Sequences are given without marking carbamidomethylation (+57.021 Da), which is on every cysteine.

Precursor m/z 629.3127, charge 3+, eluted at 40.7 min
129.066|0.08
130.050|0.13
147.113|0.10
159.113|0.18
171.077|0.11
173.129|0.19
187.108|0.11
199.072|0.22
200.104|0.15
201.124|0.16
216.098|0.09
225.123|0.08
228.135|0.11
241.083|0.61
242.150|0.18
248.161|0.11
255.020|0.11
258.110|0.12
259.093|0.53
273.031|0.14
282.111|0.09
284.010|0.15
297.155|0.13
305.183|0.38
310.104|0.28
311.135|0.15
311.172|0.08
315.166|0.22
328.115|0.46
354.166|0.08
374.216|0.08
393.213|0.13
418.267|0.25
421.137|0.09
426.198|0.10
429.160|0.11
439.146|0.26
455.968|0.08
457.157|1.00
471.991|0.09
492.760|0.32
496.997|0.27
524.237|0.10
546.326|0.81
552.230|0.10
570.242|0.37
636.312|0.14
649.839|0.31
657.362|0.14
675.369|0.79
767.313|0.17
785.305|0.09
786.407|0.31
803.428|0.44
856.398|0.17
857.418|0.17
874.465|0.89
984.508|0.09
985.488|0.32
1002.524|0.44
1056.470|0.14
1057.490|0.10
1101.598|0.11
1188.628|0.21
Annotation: b4+ = 457.157, y9+ = 874.465, y6+ = 546.326, y7+ = 675.369, int EE-H2O = 241.083, int EE = 259.093, b3+ = 328.115, y10+ = 1002.524, y8+ = 803.428, y3+ = 305.183, b5+ = 570.242, y10-H2O++ = 492.760, y8-NH3+ = 786.407, y13-H2O++ = 649.839, b3-H2O+ = 310.104, b4-H2O+ = 439.146, y4+ = 418.267, b2+ = 199.072, int QSV = 315.166, y12+ = 1188.628, int SV-CO = 159.113, int LQ = 242.150, y4-NH3++ = 201.124, int QA = 200.104, y7-H2O+ = 657.362, int QSV-H2O = 297.155, y8-H2O++ = 393.213, int QE = 258.110, y11+ = 1101.598, int VQ = 228.135, y2+ = 248.161, a2+ = 171.077, int SV = 187.108, a4+ = 429.160, y1+ = 147.113, b5-H2O+ = 552.230, int QS = 216.098, y10-H2O+ = 984.508, int GA = 129.066
Call: (pyro)-QSEELQSVQAQEGALGTK
Posterior probability: 0.99
Monoisotopic mass: 1884.9065 Da; Error: +5.2 ppm; Intensity explained: 78%; Species: Homo sapiens; Neutral mass: 1884.916 Da; Order taken from the database: Q1-S2, G13-A14

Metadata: This sample is of Homo sapiens origin. Digest: trypsin. Fragmentation method: HCD.